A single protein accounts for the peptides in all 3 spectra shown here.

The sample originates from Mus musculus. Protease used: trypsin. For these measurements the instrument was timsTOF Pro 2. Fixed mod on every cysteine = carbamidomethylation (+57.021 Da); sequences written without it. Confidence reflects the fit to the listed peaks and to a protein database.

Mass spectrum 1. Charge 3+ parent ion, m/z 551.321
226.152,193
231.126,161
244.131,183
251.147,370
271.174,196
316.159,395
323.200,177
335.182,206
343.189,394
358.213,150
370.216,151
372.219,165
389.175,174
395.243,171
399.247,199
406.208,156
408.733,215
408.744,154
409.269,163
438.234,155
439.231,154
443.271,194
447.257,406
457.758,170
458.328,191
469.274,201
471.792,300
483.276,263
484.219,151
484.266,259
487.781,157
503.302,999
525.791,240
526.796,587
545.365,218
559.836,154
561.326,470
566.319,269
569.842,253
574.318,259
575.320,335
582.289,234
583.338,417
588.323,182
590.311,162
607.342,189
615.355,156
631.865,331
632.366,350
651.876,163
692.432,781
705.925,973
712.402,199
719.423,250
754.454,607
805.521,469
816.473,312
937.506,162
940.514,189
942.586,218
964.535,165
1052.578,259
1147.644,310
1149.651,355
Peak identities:
458.328: y(4)
545.365: y(5)
692.432: y(6)
805.521: y(7)
942.586: y(8)
471.792: y(8)(2+)
705.925: y(12)(2+)
754.454: y(13)(2+)
503.302: y(13)(3+)
582.289: b(6)
438.234: int PPKD
447.257: int LFSV
469.274: int PKDK
719.423: int PKDKHL
First choice: GSPPKDKHLFSVLVK
Assignment confidence: 0.99
Next best: none found

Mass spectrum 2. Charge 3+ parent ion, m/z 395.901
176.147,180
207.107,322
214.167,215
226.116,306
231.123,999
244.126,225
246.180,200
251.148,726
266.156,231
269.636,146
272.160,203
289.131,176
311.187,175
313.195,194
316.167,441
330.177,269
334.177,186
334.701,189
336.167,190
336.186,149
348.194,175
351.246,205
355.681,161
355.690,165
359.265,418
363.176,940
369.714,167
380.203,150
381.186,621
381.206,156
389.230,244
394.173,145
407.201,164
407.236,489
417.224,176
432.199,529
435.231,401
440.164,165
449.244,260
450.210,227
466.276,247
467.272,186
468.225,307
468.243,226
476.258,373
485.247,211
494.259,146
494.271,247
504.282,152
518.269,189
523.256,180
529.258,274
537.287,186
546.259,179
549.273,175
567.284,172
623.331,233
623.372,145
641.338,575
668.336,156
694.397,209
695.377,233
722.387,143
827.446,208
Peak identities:
246.180: y(2)
359.265: y(3)
244.126: b(2)
381.186: b(3)
494.271: b(4)
641.338: b(5)
827.446: b(7)
226.116: b(2)-H2O
363.176: b(3)-H2O
476.258: b(4)-H2O
623.331: b(5)-H2O
355.681: b(6)-H2O(2+)
466.276: a(4)
316.167: int FSV-H2O
334.177: int FSV
485.247: int HLFS
First choice: DKHLFSVLVK
Assignment confidence: 0.95
Next best: none found

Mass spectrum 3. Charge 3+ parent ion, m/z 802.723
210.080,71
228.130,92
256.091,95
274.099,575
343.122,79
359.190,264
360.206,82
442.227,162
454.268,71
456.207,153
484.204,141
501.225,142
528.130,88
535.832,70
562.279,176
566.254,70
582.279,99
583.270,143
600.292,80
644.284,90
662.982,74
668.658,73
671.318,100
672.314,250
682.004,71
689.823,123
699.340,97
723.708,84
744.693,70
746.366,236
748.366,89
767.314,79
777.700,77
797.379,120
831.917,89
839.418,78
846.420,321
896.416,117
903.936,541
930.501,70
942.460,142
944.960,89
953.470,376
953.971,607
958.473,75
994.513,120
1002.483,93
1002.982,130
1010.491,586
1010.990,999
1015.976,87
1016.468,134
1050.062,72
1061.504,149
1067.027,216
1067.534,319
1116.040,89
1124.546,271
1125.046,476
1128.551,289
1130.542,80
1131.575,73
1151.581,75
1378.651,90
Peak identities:
562.279: y(6)
699.340: y(7)
942.460: y(9)
1128.551: y(10)
1378.651: y(12)
689.823: y(12)(2+)
746.366: y(13)(2+)
846.420: y(15)(2+)
903.936: y(16)(2+)
953.470: y(17)(2+)
1010.491: y(18)(2+)
1067.027: y(19)(2+)
1124.546: y(20)(2+)
274.099: b(3)
501.225: b(5)
600.292: b(6)
1130.542: b(21)(2+)
944.960: y(17)-NH3(2+)
1116.040: y(20)-NH3(2+)
256.091: b(3)-H2O
484.204: b(5)-NH3
582.279: b(6)-H2O
583.270: b(6)-NH3
442.227: int DLNV
953.971: y(17)(2+) 13C
1010.990: y(18)(2+) 13C
1067.534: y(19)(2+) 13C
1125.046: y(20)(2+) 13C
First choice: SADLNVDSIISYWKDHGAASEK
Assignment confidence: 0.99
Next best: none found

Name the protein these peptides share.
Chitinase-like protein 3 (Chil3, O35744).

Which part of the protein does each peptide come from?
GSPPKDKHLFSVLVK (146-160), DKHLFSVLVK (151-160), SADLNVDSIISYWKDHGAASEK (238-259).

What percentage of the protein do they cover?
37/398 residues (9%).